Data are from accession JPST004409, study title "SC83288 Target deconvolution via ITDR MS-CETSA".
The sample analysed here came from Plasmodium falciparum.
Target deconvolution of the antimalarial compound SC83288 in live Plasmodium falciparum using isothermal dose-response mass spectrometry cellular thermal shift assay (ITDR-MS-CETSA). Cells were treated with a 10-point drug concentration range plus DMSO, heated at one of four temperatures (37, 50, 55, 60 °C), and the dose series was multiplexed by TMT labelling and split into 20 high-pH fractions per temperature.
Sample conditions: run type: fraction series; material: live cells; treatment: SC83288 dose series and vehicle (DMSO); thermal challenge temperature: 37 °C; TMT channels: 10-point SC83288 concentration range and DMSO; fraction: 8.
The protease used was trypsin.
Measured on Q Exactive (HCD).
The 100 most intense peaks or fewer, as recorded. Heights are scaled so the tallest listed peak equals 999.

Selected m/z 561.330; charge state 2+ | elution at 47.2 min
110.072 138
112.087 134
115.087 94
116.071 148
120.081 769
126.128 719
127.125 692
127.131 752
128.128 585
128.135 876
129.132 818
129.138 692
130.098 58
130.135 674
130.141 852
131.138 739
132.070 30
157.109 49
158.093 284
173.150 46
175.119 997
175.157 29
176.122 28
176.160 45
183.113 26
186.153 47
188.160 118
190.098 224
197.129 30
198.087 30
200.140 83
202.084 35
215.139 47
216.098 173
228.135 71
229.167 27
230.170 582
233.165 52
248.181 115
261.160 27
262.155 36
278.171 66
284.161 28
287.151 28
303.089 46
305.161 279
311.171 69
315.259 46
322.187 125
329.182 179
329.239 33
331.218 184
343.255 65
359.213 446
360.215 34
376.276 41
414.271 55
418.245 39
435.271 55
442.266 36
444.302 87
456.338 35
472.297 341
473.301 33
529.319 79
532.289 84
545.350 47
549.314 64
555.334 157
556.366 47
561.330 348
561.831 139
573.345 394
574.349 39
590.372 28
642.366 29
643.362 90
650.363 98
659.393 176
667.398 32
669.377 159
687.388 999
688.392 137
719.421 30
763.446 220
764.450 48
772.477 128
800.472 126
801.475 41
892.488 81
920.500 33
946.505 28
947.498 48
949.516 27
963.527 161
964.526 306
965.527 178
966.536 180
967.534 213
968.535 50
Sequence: (tmt)-ELTNIFR
Estimated confidence: 50%
Alternative assignments: (tmt)-EITNLFR (confidence 50%)
Leucine and isoleucine cannot be told apart here.
Measured neutral mass: 1120.645 Da
Fragment matches, taking the likeliest candidate: 175.119 [y1]; 322.187 [y2]; 435.271 [y3]; 549.314 [y4]; 650.363 [y5]; 763.446 [y6]; 359.213 [b1]; 472.297 [b2]; 573.345 [b3]; 687.388 [b4]; 800.472 [b5]; 157.109 [y1-H2O]; 158.093 [y1-NH3]; 305.161 [y2-NH3]; 418.245 [y3-NH3]; 532.289 [y4-NH3]; 555.334 [b3-H2O]; 669.377 [b4-H2O]; 331.218 [a1]; 444.302 [a2]; 545.350 [a3]; 659.393 [a4]; 772.477 [a5]; 561.330 [p++]; 197.129 [internal LT-H2O]; 198.087 [internal TN-H2O]; 200.140 [internal NI-CO]; 215.139 [internal LT]; 216.098 [internal TN]; 228.135 [internal NI]; 233.165 [internal IF-CO]; 261.160 [internal IF]; 311.171 [internal LTN-H2O]; 329.182 [internal LTN]; 442.266 [internal LTNI]; 112.087 [imm R-NH3]; 120.081 [imm F]; 230.170 [cleaved tag]; 126.128 [tag reporter]; 127.125 [tag reporter]; 127.131 [tag reporter]; 128.128 [tag reporter]; 128.135 [tag reporter]; 129.132 [tag reporter]; 129.138 [tag reporter]; 130.135 [tag reporter]; 130.141 [tag reporter]; 131.138 [tag reporter]; 176.122 [y1 13C]; 360.215 [b1 13C]; 473.301 [b2 13C]; 561.831 [p++ 13C]; 574.349 [b3 13C]; 688.392 [b4 13C]; 764.450 [y6 13C]; 801.475 [b5 13C]